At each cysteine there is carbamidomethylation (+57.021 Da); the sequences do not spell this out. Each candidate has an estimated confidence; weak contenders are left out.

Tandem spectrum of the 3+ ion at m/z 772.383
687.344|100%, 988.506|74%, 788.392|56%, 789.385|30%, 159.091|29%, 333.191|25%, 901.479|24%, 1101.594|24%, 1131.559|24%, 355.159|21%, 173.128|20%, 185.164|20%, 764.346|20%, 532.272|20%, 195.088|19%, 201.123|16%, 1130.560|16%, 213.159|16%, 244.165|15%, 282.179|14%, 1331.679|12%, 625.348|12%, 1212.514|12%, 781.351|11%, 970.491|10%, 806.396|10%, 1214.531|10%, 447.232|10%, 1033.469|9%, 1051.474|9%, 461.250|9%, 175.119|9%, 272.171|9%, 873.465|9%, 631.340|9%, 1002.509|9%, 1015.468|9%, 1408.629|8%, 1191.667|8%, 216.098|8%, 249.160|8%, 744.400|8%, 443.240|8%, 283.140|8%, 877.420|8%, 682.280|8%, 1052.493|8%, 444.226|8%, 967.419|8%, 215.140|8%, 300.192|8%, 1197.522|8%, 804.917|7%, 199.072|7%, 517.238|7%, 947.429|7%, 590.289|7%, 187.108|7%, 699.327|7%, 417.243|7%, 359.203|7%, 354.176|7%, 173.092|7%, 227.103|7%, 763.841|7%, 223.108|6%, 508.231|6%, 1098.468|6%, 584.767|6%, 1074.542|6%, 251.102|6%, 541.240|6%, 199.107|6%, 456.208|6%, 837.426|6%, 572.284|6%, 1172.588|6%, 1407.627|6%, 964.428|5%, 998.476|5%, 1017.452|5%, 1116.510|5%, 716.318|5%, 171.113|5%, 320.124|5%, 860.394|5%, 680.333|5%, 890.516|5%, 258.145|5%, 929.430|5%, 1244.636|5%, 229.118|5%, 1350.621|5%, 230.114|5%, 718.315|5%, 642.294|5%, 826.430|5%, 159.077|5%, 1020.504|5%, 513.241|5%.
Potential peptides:
1. QSNNKYAASSYLSLTPEQWK 0.99
Modified residues: none
Matched intensity: 52%
Bonds covered: 12 of 19
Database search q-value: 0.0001
Measured neutral mass: 2314.127 Da
Residues whose order the peaks leave open: Q1-S2, N3-K5, Y6-A8, W19-K20
Fragment assignments: 687.344 y5, 988.506 y8, 788.392 y6, 159.091 Imm-W, 333.191 y2, 901.479 y7, 1101.594 y9, 355.159 internal PEQ, 173.128 internal LS-CO, 201.123 internal LS, 970.491 y8-H2O, 806.396 b15-NH3++, 1214.531 b11, 1033.469 b10-H2O, 1051.474 b10, 461.250 y3, 216.098 b2, 443.240 y3-H2O, 877.420 b8, 444.226 y3-NH3, 215.140 internal LT, 1197.522 b11-NH3, 199.072 b2-NH3, 517.238 b10-H2O++, 947.429 b9-NH3, 590.289 y4, 699.327 b13-NH3++, 227.103 internal PE, 223.108 internal SY-CO, 251.102 internal SY, 541.240 internal PEQW, 199.107 internal TP, 456.208 internal TPEQ, 572.284 b5, 171.113 internal TP-CO, 860.394 b8-NH3, 230.114 internal AAS, 718.315 b6-NH3, 159.077 internal AS
Probably mixed in: HGTDDGVVWMNWK/2 at m/z 772.85, with 195.088 b2, 447.232 y3, 682.280 b7, 781.351 b8, 967.419 b9, 1098.468 b10, 1212.514 b11, 1407.627 y12

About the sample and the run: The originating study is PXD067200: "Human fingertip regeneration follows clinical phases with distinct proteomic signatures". Species: Homo sapiens. Recorded for this sample: material: wound fluid; clinical group: fingertip amputation wound; treatment: silicone finger cap. Digestion: trypsin. What were the spectra measured on? Q Exactive HF.